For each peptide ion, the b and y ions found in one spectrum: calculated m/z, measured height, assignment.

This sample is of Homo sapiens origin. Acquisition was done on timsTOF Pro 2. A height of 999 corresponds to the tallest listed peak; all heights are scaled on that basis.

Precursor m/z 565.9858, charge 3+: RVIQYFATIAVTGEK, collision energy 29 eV
256.177 / 25 (b2); 333.177 / 59 (y3); 359.211 / 99 (y7^2); 369.261 / 156 (b3); 404.229 / 57 (b6^2); 434.225 / 371 (y4); 439.748 / 114 (b7^2); 445.253 / 66 (y9^2)
490.272 / 98 (b8^2); 497.319 / 613 (b4); 518.787 / 24 (y10^2); 533.293 / 252 (y5); 582.332 / 25 (b10^2); 604.330 / 597 (y6); 660.383 / 999 (b5); 682.390 / 63 (b12^2)
717.414 / 383 (y7); 807.451 / 338 (b6); 818.462 / 242 (y8); 878.488 / 151 (b7); 889.499 / 283 (y9); 979.536 / 180 (b8); 1036.567 / 120 (y10); 1092.620 / 76 (b9)
1163.657 / 32 (b10); 1199.631 / 45 (y11)

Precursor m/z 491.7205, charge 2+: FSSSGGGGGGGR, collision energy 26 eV
235.108 / 195 (b2); 322.140 / 84 (b3); 346.183 / 255 (y4); 460.226 / 240 (y6); 466.193 / 183 (b5); 517.248 / 271 (y7); 523.215 / 206 (b6); 574.269 / 724 (y8)
661.301 / 999 (y9); 694.279 / 263 (b9); 748.333 / 385 (y10); 835.365 / 42 (y11)

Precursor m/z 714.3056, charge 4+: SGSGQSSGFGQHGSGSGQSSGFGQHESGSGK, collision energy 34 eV
289.114 / 236 (b4); 351.164 / 319 (y7^2); 417.173 / 999 (b5); 435.220 / 298 (y5); 504.205 / 354 (b6); 517.239 / 291 (y10^2); 545.749 / 742 (y11^2); 559.237 / 479 (b12^2)
564.262 / 645 (y6); 587.747 / 409 (b13^2); 589.265 / 69 (y12^2); 591.237 / 534 (b7); 631.263 / 541 (b14^2); 632.781 / 659 (y13^2); 701.321 / 173 (y7); 725.321 / 472 (y15^2)
731.801 / 430 (b17^2); 795.327 / 76 (b9); 839.346 / 333 (b19^2); 840.864 / 645 (y18^2); 869.375 / 486 (y19^2); 886.401 / 236 (y9); 937.904 / 430 (y20^2); 984.907 / 347 (b22^2)
1030.444 / 264 (y22^2); 1033.470 / 326 (y10); 1090.491 / 472 (y11); 1132.489 / 513 (y24^2); 1176.005 / 465 (y25^2); 1177.523 / 534 (y12); 1219.521 / 458 (y26^2); 1318.541 / 527 (b15)

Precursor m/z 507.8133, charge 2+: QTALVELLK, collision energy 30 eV
260.197 / 523 (y2); 373.281 / 500 (y3); 414.235 / 325 (b4); 502.324 / 246 (y4); 601.392 / 999 (y5); 714.476 / 611 (y6); 785.513 / 634 (y7); 868.514 / 563 (b8)
886.561 / 682 (y8)

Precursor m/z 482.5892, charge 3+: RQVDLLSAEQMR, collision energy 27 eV
285.167 / 475 (b2); 499.262 / 999 (b4); 563.261 / 613 (y4); 612.346 / 668 (b5); 634.298 / 613 (y5); 721.330 / 372 (y6); 725.430 / 407 (b6); 834.414 / 289 (y7)

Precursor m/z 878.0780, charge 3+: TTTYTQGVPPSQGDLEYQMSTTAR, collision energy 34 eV
535.283 / 422 (y5); 696.320 / 311 (b6); 753.341 / 733 (b7); 794.383 / 525 (y7); 842.386 / 429 (y15^2); 852.410 / 385 (b8); 890.912 / 999 (y16^2); 949.463 / 459 (b9)
957.446 / 459 (y8); 968.957 / 533 (y18^2); 1086.488 / 311 (y9)

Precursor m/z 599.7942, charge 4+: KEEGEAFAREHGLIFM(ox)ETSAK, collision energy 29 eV
387.187 / 313 (b3); 406.230 / 343 (y4); 415.192 / 408 (y7^2); 471.734 / 284 (y8^2); 535.272 / 148 (y5); 573.251 / 331 (b5); 574.273 / 296 (b10^2); 642.802 / 674 (b11^2)
644.289 / 337 (b6); 671.313 / 136 (b12^2); 682.308 / 325 (y6); 727.855 / 857 (b13^2); 784.397 / 408 (b14^2); 829.376 / 999 (y7); 857.931 / 443 (b15^2); 912.459 / 242 (y16^2)
942.460 / 479 (y8); 1112.566 / 414 (y10)